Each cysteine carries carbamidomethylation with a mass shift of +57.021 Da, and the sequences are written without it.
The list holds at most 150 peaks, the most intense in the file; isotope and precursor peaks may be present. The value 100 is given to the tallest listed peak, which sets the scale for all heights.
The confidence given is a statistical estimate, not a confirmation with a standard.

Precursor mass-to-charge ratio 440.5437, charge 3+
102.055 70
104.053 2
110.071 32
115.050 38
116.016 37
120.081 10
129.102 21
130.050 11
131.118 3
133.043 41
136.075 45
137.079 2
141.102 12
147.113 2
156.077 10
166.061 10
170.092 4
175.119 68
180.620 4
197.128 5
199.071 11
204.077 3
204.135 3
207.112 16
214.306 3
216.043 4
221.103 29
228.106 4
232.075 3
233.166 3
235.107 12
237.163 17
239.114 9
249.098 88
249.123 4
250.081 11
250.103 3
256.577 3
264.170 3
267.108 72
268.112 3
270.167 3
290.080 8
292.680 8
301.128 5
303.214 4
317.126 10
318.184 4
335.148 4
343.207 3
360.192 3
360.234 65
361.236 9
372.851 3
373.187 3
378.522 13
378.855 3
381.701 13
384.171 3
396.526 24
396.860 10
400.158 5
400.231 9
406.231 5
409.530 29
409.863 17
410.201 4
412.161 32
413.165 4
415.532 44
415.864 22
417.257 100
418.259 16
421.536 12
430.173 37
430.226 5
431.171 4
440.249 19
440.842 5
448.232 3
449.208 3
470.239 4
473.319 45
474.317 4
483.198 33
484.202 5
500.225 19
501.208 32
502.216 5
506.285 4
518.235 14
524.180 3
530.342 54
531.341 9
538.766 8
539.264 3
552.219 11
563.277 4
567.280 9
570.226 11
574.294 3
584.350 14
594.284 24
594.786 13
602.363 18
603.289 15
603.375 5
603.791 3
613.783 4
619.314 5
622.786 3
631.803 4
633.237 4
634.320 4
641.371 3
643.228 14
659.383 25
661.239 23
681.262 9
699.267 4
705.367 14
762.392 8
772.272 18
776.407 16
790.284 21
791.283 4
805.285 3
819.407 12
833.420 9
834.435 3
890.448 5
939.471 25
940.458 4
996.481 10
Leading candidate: EHYACEIK(+114.04)R (high)
Mods: a diglycine remnant of ubiquitin on K8
Chemical formula: C55H86N18O18S
Monoisotopic mass: 1318.6088 Da
Matched intensity: 49%
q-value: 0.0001
Residues the ladder does not order: E1-H2
Annotated peaks: 175.119 (y1), 417.257 (y2), 530.342 (y3), 659.383 (y4), 819.407 (y5), 890.448 (y6), 267.108 (b2), 430.173 (b3), 501.208 (b4), 661.239 (b5), 790.284 (b6), 400.231 (y2-17), 641.371 (y4-18), 249.098 (b2-18), 412.161 (b3-18), 483.198 (b4-18), 643.228 (b5-18), 772.272 (b6-18), 102.055 (a1), 239.114 (a2), 207.112 (int YA-28), 232.075 (int AC), 235.107 (int YA), 290.080 (int CE), 301.128 (int HY), 524.180 (int YACE), 110.071 (H immonium), 133.043 (C(cam) immonium), 136.075 (Y immonium), 137.079 (Y immonium isotope), 250.103 (b2-18 isotope), 268.112 (b2 isotope), 413.165 (b3-18 isotope), 418.259 (y2 isotope), 484.202 (b4-18 isotope), 502.216 (b4 isotope), 531.341 (y3 isotope), 791.283 (b6 isotope)

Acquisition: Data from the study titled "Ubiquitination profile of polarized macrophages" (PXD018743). Material from Mus musculus was analysed. Recorded for this sample: material: macrophages; treatment: lipopolysaccharide; extract: K-ε-GG ubiquitin remnant peptide enrichment. The proteins were cleaved with trypsin. MS/MS on Q Exactive, fragmentation by HCD.